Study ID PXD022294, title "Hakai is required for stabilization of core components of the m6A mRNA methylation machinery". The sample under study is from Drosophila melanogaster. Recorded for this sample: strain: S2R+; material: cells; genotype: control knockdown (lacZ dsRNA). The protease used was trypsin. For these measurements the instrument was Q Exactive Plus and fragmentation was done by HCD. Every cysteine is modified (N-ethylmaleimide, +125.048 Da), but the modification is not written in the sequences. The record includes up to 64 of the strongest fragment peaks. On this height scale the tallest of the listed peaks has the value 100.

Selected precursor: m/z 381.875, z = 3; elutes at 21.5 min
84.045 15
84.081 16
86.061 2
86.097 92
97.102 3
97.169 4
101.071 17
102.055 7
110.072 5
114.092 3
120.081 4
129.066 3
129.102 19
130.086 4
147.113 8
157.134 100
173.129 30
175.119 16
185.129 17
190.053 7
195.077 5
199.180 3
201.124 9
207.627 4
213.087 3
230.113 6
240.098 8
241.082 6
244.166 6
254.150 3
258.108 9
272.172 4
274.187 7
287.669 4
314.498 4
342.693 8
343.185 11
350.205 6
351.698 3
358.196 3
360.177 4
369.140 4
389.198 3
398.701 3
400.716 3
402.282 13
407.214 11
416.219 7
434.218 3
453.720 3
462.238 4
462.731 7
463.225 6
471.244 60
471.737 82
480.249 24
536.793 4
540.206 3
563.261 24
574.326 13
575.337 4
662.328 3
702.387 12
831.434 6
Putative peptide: AIQEQGDKVR, very high, 99%
Modified residues: none | Elemental formula: C47H82N16O17 | Explained intensity: 72% | Cleavages seen: 8 of 9 | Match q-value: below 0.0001 | Protein match: Methionine--tRNA ligase, cytoplasmic (MetRS, A1ZBE9) | Position in protein: 898-907 | Measured neutral mass: 1142.603 Da
Annotated peaks: {"157.134": "a2+", "86.097": "L/I immonium", "471.737": "y8-NH3++", "471.244": "y8-H2O++", "480.249": "y8++", "101.071": "Q immonium", "185.129": "b2+", "84.081": "K-NH3 immonium", "175.119": "y1+", "84.045": "E-H2O immonium", "574.326": "y5+", "402.282": "y3+", "702.387": "y6+", "407.214": "y7-H2O++", "343.185": "y6-NH3++", "258.108": "int(QE)", "240.098": "int(QE-H2O)", "342.693": "y6-H2O++", "274.187": "y2+", "416.219": "y7++", "102.055": "E immonium", "831.434": "y7+", "230.113": "int(QE-CO)", "287.669": "y5++", "536.793": "y9++", "358.196": "y9+++", "351.698": "y6++"}